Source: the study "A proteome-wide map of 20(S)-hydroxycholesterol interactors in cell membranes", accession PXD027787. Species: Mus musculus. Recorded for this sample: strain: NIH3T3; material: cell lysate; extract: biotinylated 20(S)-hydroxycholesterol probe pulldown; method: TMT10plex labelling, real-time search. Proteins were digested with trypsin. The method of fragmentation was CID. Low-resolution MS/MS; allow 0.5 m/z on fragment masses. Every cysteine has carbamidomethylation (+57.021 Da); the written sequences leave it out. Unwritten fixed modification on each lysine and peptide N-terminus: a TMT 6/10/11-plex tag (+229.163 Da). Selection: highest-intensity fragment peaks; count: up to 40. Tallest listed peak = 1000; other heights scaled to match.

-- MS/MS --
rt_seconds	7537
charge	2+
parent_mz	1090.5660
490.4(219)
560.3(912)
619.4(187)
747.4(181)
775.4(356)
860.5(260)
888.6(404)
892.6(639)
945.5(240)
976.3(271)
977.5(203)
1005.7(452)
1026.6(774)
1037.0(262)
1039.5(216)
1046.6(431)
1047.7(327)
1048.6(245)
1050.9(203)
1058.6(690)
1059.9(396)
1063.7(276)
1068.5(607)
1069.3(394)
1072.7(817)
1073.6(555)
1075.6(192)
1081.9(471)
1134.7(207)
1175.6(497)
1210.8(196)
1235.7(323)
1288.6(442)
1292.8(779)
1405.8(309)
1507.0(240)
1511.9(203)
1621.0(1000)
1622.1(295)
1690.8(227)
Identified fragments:
  490.4 y(2)+
  619.4 y(3)+
  892.6 y(5)+
  1005.7 y(6)+
  1134.7 y(7)+
  1235.7 y(8)+
  1292.8 y(9)+
  1405.8 y(10)+
  1507.0 y(11)+
  1621.0 y(12)+
  560.3 b(3)+
  775.4 b(5)+
  888.6 b(6)+
  945.5 b(7)+
  1046.6 b(8)+
  1175.6 b(9)+
  1288.6 b(10)+
  1690.8 b(13)+
  747.4 a(5)+
  860.5 a(6)+
  1081.9 parent-H2O++
  1047.7 b(8)+ isotope
  1622.1 y(12)+ isotope
Call: NTDNTLGTEISWENK
ID confidence: 99%
Mods: only the fixed ones
Molecular formula: C88[13C]8H152N22[15N]2O33
Mass error: +0.5 ppm
Share of listed intensity explained: 59%
Protein match: Non-selective voltage-gated ion channel VDAC3 (Vdac3, Q60931)
Location: 76-90
Protein's organism: Mus musculus
Measured neutral mass: 2179.117 Da
Residues whose order the peaks leave open: N1-D3, S11-W12, N14-K15